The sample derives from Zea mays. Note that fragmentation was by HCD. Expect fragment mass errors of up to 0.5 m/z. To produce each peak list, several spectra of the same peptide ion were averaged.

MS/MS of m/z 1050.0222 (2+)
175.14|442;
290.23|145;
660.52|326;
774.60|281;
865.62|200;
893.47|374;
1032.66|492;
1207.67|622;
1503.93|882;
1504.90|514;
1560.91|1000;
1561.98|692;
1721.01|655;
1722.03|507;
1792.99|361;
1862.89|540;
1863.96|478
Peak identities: 175.14 is y1+, 660.52 is y6+, 1503.93 is y14+, 1560.91 is y15+, 1721.01 is y16+, 1862.89 is y18+, 893.47 is b9+, 290.23 is b3-H2O+, 865.62 is a9+, 1504.90 is y14+ isotope, 1561.98 is y15+ isotope, 1722.03 is y16+ isotope, 1863.96 is y18+ isotope
Interpretation: VHAAC(cam)GPTVSC(cam)ADITVLATR
Estimated confidence: 90%
Alternative assignments: nothing close
PTMs: carbamidomethylation on C5 and carbamidomethylation on C11; Molecular formula: C87H147N27O29S2; Explained intensity: 79%; Cleavages seen: 7 of 19; Order not fixed by the main ion series: V1-H2, P7-V9, S10-I14, T15-T19